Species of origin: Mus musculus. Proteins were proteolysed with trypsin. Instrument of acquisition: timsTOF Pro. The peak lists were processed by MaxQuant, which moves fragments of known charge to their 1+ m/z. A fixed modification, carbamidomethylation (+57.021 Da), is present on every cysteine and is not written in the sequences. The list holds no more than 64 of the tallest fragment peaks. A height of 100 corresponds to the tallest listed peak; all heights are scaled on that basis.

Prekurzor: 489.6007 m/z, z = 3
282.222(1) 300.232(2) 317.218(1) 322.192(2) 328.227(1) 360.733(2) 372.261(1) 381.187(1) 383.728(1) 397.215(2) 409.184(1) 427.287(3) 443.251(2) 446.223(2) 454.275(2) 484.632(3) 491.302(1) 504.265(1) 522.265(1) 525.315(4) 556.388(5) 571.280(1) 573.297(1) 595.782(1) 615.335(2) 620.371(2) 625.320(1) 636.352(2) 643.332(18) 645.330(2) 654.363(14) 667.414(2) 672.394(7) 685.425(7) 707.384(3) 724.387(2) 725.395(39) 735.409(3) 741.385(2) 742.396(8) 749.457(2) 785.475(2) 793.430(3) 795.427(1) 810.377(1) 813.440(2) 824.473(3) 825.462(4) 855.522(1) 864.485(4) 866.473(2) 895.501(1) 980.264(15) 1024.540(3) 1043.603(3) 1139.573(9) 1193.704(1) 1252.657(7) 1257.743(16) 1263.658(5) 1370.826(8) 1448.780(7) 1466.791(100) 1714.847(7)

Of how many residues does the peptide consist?
Peptide length = 13 residues.

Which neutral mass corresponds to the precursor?
M = (m/z − 1.00728) × 3 = 1465.780 Da.

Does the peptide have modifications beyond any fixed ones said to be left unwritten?
Yes, namely hydroxyisobutyrylation on K1.

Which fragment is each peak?
y3 +LGK at 317.218, y4 +H at 454.275, y5 +A at 525.315, y6 +E at 654.363, y7 +A at 725.395, y8 +V at 824.473, y9 +A at 895.501, y10 +E at 1024.540, y11 +D at 1139.573, y12 +L at 1252.657, b2 +K(hib)L at 328.227, b3 +D at 443.251, b5 +EA at 643.332, b6 +V at 742.396, b7 +A at 813.440, b11 at 1263.658, y6-H2O at 636.352, y7-H2O at 707.384, y10-NH3++ at 504.265, b5-H2O at 625.320, b6-H2O at 724.387, b7-H2O at 795.427, a2 at 300.232, a5 at 615.335, precursor at 1466.791, internal AEAH at 409.184

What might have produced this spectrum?
K(hib)LDEAVAEAHLGK
Confidence in the match: fairly high
Competing matches: none

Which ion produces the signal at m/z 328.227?
The peak at m/z 328.227 is assigned to b2, which represents the first 2 residues (KL), charge 1+.

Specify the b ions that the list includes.
b2, b3, b5, b6, b7 and b11.

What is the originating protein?
Adenosylhomocysteinase (Ahcy, P50247), residues 389 to 401 (shared; other genes: 3).

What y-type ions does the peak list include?
y3, y4, y5, y6, y7, y8, y9, y10, y11 and y12.